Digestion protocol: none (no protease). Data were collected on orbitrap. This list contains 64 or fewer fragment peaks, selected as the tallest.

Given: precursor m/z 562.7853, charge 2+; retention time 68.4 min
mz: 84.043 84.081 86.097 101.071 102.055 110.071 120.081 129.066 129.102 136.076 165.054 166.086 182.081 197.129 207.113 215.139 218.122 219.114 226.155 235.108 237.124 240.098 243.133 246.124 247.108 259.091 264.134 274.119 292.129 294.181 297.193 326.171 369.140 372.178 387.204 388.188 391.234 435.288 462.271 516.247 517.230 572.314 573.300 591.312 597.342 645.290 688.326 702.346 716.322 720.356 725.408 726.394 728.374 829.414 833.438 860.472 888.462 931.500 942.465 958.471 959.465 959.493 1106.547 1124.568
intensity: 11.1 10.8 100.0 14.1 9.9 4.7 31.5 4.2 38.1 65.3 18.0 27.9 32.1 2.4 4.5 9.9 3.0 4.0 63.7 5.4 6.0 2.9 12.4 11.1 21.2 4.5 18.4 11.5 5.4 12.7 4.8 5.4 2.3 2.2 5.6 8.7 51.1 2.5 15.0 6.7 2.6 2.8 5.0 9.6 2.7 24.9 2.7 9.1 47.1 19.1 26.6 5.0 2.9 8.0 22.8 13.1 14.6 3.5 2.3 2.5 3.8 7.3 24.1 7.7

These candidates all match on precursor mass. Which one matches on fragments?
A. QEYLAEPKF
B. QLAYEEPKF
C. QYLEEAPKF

Answer: C
Matching the b and y ions to the spectrum gives 5 for A, 4 for B and 8 for C.

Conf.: very high, 99%
Interpreted peaks:
- immonium L/I, 86.10
- immonium Y, 136.08
- internal PK, 226.16
- y3, 391.23
- b6-H2O, 716.32
- immonium F, 120.08
- y1, 166.09
- b5-H2O, 645.29
- y7, 833.44
- y6, 720.36
- a2, 264.13
- y4, 462.27
- a1, 101.07
- y2, 294.18
- internal LE, 243.13
- b2-H2O, 274.12
- immonium K-NH3, 84.08
- immonium E, 102.06
- internal LE-CO, 215.14
- y5, 591.31
- y6-H2O, 702.35
- b3-NH3, 388.19
- precursor, 1124.57
- b4-H2O, 516.25
- b3-H2O, 387.20
- b2, 292.13
- y5-H2O, 573.30
- internal APK, 297.19
- internal EE, 259.09
- b4-NH3, 517.23
- internal LEE, 372.18